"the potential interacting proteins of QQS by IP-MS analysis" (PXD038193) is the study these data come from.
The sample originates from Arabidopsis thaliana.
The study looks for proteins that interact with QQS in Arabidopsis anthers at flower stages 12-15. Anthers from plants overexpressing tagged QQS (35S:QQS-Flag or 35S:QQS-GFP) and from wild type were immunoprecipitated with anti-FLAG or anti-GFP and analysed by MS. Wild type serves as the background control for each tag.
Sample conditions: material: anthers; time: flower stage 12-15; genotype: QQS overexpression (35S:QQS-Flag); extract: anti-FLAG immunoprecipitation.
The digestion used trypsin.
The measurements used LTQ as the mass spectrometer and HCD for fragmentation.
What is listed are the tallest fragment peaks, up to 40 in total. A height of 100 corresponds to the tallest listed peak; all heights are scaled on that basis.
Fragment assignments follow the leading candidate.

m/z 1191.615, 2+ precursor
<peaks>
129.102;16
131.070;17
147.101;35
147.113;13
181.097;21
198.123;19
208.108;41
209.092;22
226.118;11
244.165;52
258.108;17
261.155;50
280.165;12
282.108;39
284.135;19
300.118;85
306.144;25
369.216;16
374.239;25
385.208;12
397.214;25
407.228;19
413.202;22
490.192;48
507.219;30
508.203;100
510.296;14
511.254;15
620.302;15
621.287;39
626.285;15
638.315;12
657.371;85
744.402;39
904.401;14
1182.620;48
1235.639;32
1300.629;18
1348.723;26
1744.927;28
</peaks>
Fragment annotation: b5-NH3 at 508.20, PSD internal at 300.12, y5 at 657.37, y2 at 261.16, precursor-H2O++ at 1182.62, b2-H2O at 208.11, b6-NH3 at 621.29, y6 at 744.40, PSD-H2O internal at 282.11, y11 at 1235.64, b5-H2O at 507.22, y16 at 1744.93, y12 at 1348.72, b3-NH3 at 306.14, y3 at 374.24, b2-NH3 at 209.09, PSDL internal at 413.20, a2 at 198.12, y1-H2O at 129.10, b6-H2O at 620.30, b9-NH3 at 904.40, y1 at 147.11, b6 at 638.32, b2 at 226.12
Best hit: QPPSDLPDAILGSSFLSPWINK [probable]
Modified residues: none | Chemical formula: C110H168N26O33 | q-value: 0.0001 | Measured neutral mass: 2381.215 Da | Stretches of unproven order: Q1-P2, P3-L6, P7-I10, G12-L16, P18-W19